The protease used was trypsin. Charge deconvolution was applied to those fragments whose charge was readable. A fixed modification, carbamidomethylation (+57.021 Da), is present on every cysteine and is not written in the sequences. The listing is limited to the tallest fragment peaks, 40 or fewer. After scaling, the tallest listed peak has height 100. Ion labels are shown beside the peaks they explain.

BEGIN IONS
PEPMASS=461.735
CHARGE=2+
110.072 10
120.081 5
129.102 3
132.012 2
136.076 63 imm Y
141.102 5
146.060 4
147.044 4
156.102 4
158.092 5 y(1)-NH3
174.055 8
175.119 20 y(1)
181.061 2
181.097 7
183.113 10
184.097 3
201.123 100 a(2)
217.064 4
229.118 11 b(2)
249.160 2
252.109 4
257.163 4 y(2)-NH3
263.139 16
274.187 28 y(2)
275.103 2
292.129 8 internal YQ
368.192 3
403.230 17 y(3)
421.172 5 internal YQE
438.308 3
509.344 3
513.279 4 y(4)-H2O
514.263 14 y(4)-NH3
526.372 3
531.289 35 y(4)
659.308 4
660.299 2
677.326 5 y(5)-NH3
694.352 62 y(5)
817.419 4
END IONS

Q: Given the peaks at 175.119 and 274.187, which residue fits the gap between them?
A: The separation is 99.068, consistent with valine (V) at residue mass 99.068.

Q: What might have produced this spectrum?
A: DLYQEVR 99%

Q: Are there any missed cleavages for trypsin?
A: Missed sites: 0.

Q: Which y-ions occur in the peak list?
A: y1, y2, y3, y4 and y5.